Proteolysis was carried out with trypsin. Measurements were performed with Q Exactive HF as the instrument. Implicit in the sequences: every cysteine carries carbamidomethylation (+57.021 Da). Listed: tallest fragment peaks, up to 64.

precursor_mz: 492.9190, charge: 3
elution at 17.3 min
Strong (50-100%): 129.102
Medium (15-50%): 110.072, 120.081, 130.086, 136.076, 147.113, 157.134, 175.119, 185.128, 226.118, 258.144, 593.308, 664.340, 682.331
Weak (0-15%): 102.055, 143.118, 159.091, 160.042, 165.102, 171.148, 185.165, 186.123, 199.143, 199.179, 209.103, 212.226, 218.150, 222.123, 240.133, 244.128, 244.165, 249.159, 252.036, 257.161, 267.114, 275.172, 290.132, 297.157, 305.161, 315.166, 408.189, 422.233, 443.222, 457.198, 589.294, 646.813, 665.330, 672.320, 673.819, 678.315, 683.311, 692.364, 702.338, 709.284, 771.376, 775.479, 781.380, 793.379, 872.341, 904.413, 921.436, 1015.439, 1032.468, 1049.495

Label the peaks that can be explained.
147.113 y1 | 275.172 y2 | 422.233 y3 | 593.308 y5 | 297.157 y5++ | 664.340 y6 | 793.379 y7 | 921.436 y8 | 1049.495 y9 | 589.294 y10++ | 646.813 y11++ | 682.331 y12++ | 185.128 b2 | 129.102 y1-H2O | 130.086 y1-NH3 | 257.161 y2-H2O | 258.144 y2-NH3 | 904.413 y8-NH3 | 1032.468 y9-NH3 | 673.819 y12-NH3++ | 157.134 a2 | 244.128 internal DK | 315.166 internal ADK | 443.222 internal ADKQ | 102.055 E immonium | 120.081 F immonium

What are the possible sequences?
IADKQQEAGNFQK (confidence 0.99)

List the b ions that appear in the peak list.
b2.

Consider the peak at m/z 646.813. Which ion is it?
The peak at m/z 646.813 belongs to y11++, i.e. the last 11 residues (DKQQEAGNFQK), charge 2+.

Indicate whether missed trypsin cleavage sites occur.
Missed cleavage count: 1; located after K4.

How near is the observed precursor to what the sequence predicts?
Referenced to the computed m/z of 492.9196, the error is -1.1 ppm.